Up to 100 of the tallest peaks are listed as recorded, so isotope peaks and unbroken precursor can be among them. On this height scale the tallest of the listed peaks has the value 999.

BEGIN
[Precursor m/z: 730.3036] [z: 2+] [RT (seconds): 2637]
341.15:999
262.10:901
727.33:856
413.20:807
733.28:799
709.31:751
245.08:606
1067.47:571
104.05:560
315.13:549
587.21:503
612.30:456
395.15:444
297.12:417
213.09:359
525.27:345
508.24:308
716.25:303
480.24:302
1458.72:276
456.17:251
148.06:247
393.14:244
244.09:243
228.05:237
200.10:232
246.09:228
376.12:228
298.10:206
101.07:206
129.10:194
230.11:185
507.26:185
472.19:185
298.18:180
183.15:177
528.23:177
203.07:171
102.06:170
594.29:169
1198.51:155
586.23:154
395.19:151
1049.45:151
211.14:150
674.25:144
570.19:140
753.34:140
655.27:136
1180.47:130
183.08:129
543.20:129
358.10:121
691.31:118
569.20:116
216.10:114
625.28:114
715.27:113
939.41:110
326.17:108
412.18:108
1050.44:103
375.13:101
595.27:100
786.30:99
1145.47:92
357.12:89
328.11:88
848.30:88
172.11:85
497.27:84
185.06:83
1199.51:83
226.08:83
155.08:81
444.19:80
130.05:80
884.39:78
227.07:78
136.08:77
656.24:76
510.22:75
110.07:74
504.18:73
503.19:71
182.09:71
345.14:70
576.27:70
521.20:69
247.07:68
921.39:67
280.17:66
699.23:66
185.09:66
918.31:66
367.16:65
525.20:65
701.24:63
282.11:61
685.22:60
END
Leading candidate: QADPLSDPDQMNE (near certain, 99%)
Elemental formula: C58H90N16O26S
Precursor mass error: -0.4 ppm
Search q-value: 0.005
Protein's organism: Homo sapiens
Residues whose order the peaks leave open: Q1-A2, P8-D9
Interpreted peaks: PDQ internal = 341.15; y(2) = 262.10; b(7) = 727.33; DPLS internal = 413.20; y(6) = 733.28; b(7)-H2O = 709.31; y(2)-NH3 = 245.08; b(10) = 1067.47; immonium M = 104.05; b(3) = 315.13; b(6) = 612.30; b(3)-H2O = 297.12; DP internal = 213.09; b(5) = 525.27; b(5)-NH3 = 508.24; y(6)-NH3 = 716.25; DPDQ internal = 456.17; y(1) = 148.06; y(3) = 393.14; y(2)-H2O = 244.09; b(2) = 200.10; MN internal = 246.09; y(3)-NH3 = 376.12; b(3)-NH3 = 298.10; a(1) = 101.07; b(5)-H2O = 507.26; PDQM internal = 472.19; PLS internal = 298.18; PL-CO internal = 183.15; SD internal = 203.07; immonium E = 102.06; b(6)-H2O = 594.29; b(11) = 1198.51; PDQMN internal = 586.23; b(10)-H2O = 1049.45; PL internal = 211.14; b(2)-NH3 = 183.08; PLSDPD internal = 625.28; y(6)-H2O = 715.27; b(9) = 939.41; DPL internal = 326.17; b(4) = 412.18; b(10)-NH3 = 1050.44; y(3)-H2O = 375.13; b(6)-NH3 = 595.27; DPD internal = 328.11; y(7) = 848.30; a(2) = 172.11; a(5) = 497.27; SD-H2O internal = 185.06; y(1)-H2O = 130.05; y(4)-H2O = 503.19; b(2)-H2O = 182.09; y(4) = 521.20; b(9)-H2O = 921.39; PLS-H2O internal = 280.17; DP-CO internal = 185.09; y(8)-NH3 = 918.31

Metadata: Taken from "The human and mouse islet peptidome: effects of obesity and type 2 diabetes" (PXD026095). Organisms in this study: Homo sapiens and Mus musculus. Which protease was used? None; the peptides were measured undigested. The measurements were made on Q Exactive.